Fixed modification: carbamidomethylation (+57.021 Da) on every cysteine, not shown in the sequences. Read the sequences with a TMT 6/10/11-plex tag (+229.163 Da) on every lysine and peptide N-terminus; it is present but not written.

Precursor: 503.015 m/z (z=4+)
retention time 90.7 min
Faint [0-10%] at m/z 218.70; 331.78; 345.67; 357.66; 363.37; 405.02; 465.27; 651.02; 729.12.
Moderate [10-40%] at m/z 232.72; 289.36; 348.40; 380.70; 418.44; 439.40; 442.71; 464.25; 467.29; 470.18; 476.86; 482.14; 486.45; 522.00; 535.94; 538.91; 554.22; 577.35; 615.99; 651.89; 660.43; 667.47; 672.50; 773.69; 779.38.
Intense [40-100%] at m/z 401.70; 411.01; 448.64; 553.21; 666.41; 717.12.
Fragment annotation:
  482.14 y3
  553.21 y4
  666.41 y5
  779.38 y6
  470.18 y7(2+)
  538.91 y8(2+)
  660.43 y10(2+)
  717.12 y11(2+)
  773.69 y12(2+)
  464.25 b2
  232.72 b2(2+)
  577.35 b3
  289.36 b3(2+)
  345.67 b4(2+)
  467.29 b6(2+)
  535.94 b7(2+)
  615.99 b8(2+)
  411.01 b8(3+)
  672.50 b9(2+)
  448.64 b9(3+)
  729.12 b10(2+)
  465.27 b2 M+1
  554.22 y4 M+1
  667.47 y5 M+1
Ranked matches:
  PHLIQDHCLLACFR (confident)
Modifications: only the fixed ones; Chemical formula: C86[13C]4H142N25[15N]O22S2; Calculated monoisotopic mass: 2008.0338 Da; Matched intensity: 71%; Bonds covered: 9 of 13; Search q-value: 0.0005; Species: Paratrimastix pyriformis

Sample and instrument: The sample derives from Paratrimastix pyriformis. The enzyme used for digestion was trypsin. For these measurements the instrument was Orbitrap Fusion and fragmentation was done by CID. MS2 resolution: low (0.5 m/z tolerance).